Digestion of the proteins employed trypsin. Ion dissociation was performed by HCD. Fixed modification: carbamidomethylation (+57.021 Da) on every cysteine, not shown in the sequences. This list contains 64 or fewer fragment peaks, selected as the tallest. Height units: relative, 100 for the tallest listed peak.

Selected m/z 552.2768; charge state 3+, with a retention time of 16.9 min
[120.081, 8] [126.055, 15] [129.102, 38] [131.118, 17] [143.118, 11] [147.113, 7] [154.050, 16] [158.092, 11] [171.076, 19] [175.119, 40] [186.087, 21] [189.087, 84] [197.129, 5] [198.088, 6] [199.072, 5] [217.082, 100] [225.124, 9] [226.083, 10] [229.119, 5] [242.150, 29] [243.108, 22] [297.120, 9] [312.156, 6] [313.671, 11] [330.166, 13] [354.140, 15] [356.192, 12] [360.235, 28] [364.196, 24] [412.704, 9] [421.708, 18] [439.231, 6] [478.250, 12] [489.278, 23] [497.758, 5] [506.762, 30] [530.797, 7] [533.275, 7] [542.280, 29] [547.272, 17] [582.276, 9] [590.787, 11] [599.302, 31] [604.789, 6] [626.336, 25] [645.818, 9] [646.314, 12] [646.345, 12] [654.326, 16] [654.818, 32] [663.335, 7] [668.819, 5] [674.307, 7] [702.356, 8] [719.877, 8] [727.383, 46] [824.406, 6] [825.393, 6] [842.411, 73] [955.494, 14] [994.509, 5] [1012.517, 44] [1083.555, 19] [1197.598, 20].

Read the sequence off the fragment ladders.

Given a precursor m/z of 552.2768 and a charge of 3+, the neutral mass equals 1653.809 Da.

y series read C-terminus first; origin at water plus a proton (19.018):
y1 175.119: +156.101 = R
y3 360.235: +185.116 = a gap (could be G + K, in either order)
y4 489.278: +129.043 = E
y5 626.336: +137.058 = H
y6 727.383: +101.047 = T
y7 842.411: +115.028 = D
y8 955.494: +113.083 = L/I
y9 1012.517: +57.023 = G
y10 1083.555: +71.038 = A
y11 1197.598: +114.043 = N
Last y ion to whole peptide (MH+): 457.22 = an unread stretch

b ions: N-terminus first, starting mass one proton (1.007):
b2 217.082: +216.075 = a gap (could be D + T, or E + S, in either order)
b3 330.166: +113.084 = L/I

From b 330.166, y 1197.598 and the neutral mass: 128.06 = Q

What the steps support is {216.075}LQNAGLDTHE{185.116}R; they leave the rest open. L stands for leucine or isoleucine, which have the same mass.

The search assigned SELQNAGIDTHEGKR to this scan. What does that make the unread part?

216.075: SE, 216.075 by calculation
185.116: GK, 185.116 by calculation
Total: 1653.807 Da calculated, 1653.809 Da from the precursor.

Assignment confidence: 0.99
Annotation: 158.092 (y1-NH3), 175.119 (y1), 186.087 (int(NA)), 189.087 (a2), 199.072 (b2-H2O), 217.082 (b2), 229.119 (int(ID)), 242.150 (int(LQ)), 243.108 (int(QN)), 312.156 (b3-H2O), 313.671 (y5 2+), 330.166 (b3), 354.140 (int(DTH)), 356.192 (int(LQN)), 360.235 (y3), 364.196 (y6 2+), 412.704 (y7-H2O 2+), 421.708 (y7 2+), 478.250 (y8 2+), 489.278 (y4), 497.758 (y9-H2O 2+), 506.762 (y9 2+), 533.275 (y10-H2O 2+), 542.280 (y10 2+), 590.787 (y11-NH3 2+), 599.302 (y11 2+), 626.336 (y5), 654.326 (y12-H2O 2+), 654.818 (y12-NH3 2+), 663.335 (y12 2+), 719.877 (y13 2+), 727.383 (y6), 824.406 (y7-H2O), 842.411 (y7), 955.494 (y8), 994.509 (y9-H2O), 1012.517 (y9), 1083.555 (y10), 1197.598 (y11)